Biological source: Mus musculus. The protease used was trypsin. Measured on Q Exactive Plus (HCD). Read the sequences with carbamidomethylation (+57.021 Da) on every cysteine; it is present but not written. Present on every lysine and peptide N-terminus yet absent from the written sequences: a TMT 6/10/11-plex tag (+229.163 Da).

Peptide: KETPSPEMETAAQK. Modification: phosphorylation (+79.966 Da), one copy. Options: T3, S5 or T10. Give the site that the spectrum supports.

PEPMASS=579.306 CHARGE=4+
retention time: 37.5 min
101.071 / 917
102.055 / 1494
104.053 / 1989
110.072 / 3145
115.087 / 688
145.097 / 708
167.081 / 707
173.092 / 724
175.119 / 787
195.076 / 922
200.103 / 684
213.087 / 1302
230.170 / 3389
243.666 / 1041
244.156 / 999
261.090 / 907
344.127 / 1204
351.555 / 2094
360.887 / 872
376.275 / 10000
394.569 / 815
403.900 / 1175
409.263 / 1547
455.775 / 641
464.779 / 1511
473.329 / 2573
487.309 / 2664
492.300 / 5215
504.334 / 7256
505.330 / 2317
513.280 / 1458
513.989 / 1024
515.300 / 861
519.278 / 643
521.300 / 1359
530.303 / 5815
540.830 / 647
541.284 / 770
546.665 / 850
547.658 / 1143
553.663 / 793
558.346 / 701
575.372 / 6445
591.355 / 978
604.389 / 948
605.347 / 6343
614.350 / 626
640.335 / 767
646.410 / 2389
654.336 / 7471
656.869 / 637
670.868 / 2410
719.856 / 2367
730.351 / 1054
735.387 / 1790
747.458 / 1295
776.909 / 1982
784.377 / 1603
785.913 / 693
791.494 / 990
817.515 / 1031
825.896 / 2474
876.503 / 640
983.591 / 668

b3^2 at 409.263 and b3 at 817.515 can be matched with the modification on S5, but not with it on T3. Evidence: b7^2 at 654.336, b8^2 at 719.856 and b9^2 at 784.377. Fits S5. Does not fit T10. It sits on S5: KETPS[Phospho]PEMETAAQK.

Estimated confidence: 0.99
Ions assigned:
mz,ion
101.071,imm. Q
102.055,imm. E
104.053,imm. M
145.097,TA-CO internal
173.092,TA internal
200.103,AQ internal
230.170,intact tag
244.156,y2-NH3^2
261.090,EM internal
376.275,y1
409.263,b3^2
487.309,y2-NH3
492.300,b5-H3PO4^2
504.334,y2
540.830,b6-H3PO4^2
541.284,b5^2
558.346,y3-NH3
575.372,y3
605.347,b7-H3PO4^2
646.410,y4
654.336,b7^2
670.868,b8-H3PO4^2
719.856,b8^2
735.387,b9-H3PO4^2
747.458,y5
784.377,b9^2
785.913,b10-H3PO4^2
817.515,b3
825.896,b10-H2O^2
876.503,y6
983.591,b5-H3PO4